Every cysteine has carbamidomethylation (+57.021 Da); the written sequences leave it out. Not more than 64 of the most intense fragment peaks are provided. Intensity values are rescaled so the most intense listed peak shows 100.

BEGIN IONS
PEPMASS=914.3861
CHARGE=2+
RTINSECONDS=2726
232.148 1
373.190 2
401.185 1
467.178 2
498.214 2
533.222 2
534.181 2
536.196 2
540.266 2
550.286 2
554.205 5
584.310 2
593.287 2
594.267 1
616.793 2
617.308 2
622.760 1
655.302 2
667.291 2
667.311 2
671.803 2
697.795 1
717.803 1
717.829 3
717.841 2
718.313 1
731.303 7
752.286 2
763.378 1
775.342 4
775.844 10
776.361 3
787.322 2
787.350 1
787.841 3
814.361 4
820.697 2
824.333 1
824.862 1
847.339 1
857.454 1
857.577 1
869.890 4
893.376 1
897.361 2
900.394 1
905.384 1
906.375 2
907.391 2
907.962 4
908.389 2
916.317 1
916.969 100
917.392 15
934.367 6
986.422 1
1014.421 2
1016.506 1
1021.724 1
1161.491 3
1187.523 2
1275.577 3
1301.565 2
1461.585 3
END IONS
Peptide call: YDDSDRYVFLSCCK [90%]
Elemental formula: C78H114N20O27S2
Monoisotopic mass: 1826.7604 Da
Mass error: -1.5 ppm
Explained intensity: 14%
Bond coverage: 8 of 13
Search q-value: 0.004
Neutral mass: 1826.758 Da
Stretches of unproven order: Y1-D2, S4-D5, Y7-V8, C12-K14
Peak assignments: 554.205 [y4+], 775.342 [y12++], 814.361 [y6+], 717.829 [y11++], 1161.491 [b9+], 1014.421 [b8+], 616.793 [y9++], 467.178 [y3+], 752.286 [b6+], 536.196 [y4-H2O+], 667.291 [y5+], 986.422 [a8+], 824.333 [y13-NH3++], 905.384 [precursor-H2O++]

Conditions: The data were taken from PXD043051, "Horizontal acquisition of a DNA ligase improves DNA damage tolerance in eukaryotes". The analysed material came from Adineta vaga. The sample: material: whole animal soluble protein extract. Digestion protease: trypsin. MS used: timsTOF Pro.